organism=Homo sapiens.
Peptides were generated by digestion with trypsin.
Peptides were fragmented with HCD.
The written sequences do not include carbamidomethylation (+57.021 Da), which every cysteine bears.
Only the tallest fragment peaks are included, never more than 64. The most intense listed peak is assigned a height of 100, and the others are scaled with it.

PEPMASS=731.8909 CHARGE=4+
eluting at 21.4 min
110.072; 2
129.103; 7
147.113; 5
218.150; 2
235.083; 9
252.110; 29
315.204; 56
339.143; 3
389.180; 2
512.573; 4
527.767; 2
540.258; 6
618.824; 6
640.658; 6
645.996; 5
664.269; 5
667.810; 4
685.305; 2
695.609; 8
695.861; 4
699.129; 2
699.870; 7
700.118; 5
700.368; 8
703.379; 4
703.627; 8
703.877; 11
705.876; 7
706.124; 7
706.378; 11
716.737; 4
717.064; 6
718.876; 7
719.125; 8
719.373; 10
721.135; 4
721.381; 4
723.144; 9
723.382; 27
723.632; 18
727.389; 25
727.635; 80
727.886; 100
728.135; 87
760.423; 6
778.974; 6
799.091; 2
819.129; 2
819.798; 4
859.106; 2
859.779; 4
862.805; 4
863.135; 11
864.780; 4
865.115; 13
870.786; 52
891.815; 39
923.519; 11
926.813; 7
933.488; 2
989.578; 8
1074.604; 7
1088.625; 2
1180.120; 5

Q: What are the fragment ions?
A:
147.113: y1 +K
218.150: y2 +A
315.204: y3 +P
760.423: y7
1088.625: y10 +VTK
778.974: y14^2
923.519: y17^2 +SSD
1074.604: y20^2 +SSK
716.737: y20^3
819.129: y23^3 +GHI
862.805: y24^3 +M
891.815: y25^3 +S
703.379: y26^4 +H
252.110: b2 +NH
339.143: b3 +S
664.269: b6 +MGH
389.180: b7^2 +I
540.258: b10^2 +SSK
645.996: b18^3
870.786: b24^3
926.813: b26^3 +PA
129.103: y1-H2O
235.083: b2-NH3
727.389: p-H2O^4
727.635: p-NH3^4
110.072: imm(H)
703.627: y26^4 M+1
703.877: y26^4 M+2
727.886: p-NH3^4 M+1
728.135: p-NH3^4 M+2
863.135: y24^3 M+1

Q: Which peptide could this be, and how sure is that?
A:
  NHSMGHISSKSSDKLNLVTKTKTDPAK - 0.99